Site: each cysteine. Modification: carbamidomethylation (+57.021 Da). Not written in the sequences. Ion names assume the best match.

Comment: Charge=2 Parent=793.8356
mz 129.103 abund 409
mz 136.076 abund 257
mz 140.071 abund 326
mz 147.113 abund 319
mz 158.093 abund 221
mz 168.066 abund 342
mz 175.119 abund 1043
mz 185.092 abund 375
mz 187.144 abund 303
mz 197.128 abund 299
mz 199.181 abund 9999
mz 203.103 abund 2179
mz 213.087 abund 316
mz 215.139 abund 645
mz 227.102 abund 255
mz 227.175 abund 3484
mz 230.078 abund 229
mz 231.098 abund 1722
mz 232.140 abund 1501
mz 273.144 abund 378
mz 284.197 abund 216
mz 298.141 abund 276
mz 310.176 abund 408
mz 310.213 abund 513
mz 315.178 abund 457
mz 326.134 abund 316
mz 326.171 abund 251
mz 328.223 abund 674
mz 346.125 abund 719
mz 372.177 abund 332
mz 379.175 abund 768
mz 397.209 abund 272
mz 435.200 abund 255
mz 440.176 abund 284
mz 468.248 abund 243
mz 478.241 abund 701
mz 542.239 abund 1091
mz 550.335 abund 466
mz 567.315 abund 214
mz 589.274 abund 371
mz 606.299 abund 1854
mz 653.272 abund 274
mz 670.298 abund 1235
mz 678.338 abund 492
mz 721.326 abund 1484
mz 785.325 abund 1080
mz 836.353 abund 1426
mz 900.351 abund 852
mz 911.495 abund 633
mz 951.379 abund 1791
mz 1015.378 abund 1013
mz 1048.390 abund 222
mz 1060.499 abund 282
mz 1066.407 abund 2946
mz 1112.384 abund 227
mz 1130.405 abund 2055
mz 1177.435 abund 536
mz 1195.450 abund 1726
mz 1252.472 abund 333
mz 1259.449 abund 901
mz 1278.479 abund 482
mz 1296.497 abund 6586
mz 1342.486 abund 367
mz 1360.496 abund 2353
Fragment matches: 136.076 [Imm-Y]; 158.093 [y1-NH3]; 175.119 [y1]; 187.144 [int(IT-CO)]; 197.128 [int(IT-H2O)]; 199.181 [a2]; 203.103 [int(TE-CO)]; 213.087 [int(TE-H2O)]; 215.139 [int(IT)]; 227.175 [b2]; 231.098 [int(TE)]; 232.140 [y2]; 310.213 [b3-H2O]; 315.178 [y3-CH4SO]; 328.223 [b3]; 346.125 [int(TED)]; 379.175 [y3]; 478.241 [y4-CH4SO]; 542.239 [y4]; 606.299 [y5-CH4SO]; 653.272 [y5-NH3]; 670.298 [y5]; 721.326 [y6-CH4SO]; 785.325 [y6]; 836.353 [y7-CH4SO]; 900.351 [y7]; 951.379 [y8-CH4SO]; 1015.378 [y8]; 1066.407 [y9-CH4SO]; 1130.405 [y9]; 1195.450 [y10-CH4SO]; 1259.449 [y10]; 1296.497 [y11-CH4SO]; 1342.486 [y11-H2O]; 1360.496 [y11]
First choice: IITEDDDDQYM(ox)GR - very high
Modified residues: oxidation on M11 | Explained intensity: 85% | Backbone bonds with an ion: 11 of 12 | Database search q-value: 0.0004 | Taxon: Spodoptera frugiperda | Observed mass: 1585.657 Da

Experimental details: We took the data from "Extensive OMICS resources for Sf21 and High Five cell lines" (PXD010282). Organisms in this study: Spodoptera frugiperda and Trichoplusia ni. Sample conditions: strain: Sf21; material: cells; extract: tryptic peptides, high pH reversed-phase prefractionated; method: MaxQuant Andromeda peak list, HCD FTMS. Protein digestion was performed with trypsin. The peak lists were processed by MaxQuant, which moves fragments of known charge to their 1+ m/z.